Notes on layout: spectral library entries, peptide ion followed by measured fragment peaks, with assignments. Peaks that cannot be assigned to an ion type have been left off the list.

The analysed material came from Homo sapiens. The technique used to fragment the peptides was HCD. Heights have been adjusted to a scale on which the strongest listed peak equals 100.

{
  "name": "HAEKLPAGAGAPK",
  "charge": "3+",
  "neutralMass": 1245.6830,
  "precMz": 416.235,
  "ms2": {"110.072": [68, "immonium H"],"129.103": [50, "y1-H2O"],"130.087": [18, "y1-NH3"],"141.103": [19, "PA-CO internal"],"147.113": [21, "y1"],"169.097": [21, "PA internal"],"181.109": [7, "a2"],"209.103": [65, "b2"],"226.118": [9, "PAG internal"],"226.155": [22, "y2-H2O"],"244.166": [86, "y2"],"281.162": [30, "b5-H2O^2+"],"281.656": [7, "b5-NH3^2+"],"290.166": [40, "b5^2+"],"297.157": [6, "PAGA internal"],"320.136": [34, "b3-H2O"],"334.690": [100, "y8^2+"],"338.146": [16, "b3"],"338.693": [9, "b6^2+"],"354.176": [8, "PAGAG internal"],"372.221": [18, "y4"],"374.211": [7, "b7^2+"],"442.267": [6, "AEKL internal"],"443.264": [8, "y5"],"457.748": [8, "b10-H2O^2+"],"466.239": [31, "b4"],"493.260": [7, "b11-H2O^2+"],"500.282": [66, "y6"],"502.272": [29, "b11^2+"],"561.315": [46, "b5-H2O"],"571.320": [70, "y7"],"579.325": [18, "b5"],"668.374": [82, "y8"]}
}
Match confidence: 0.99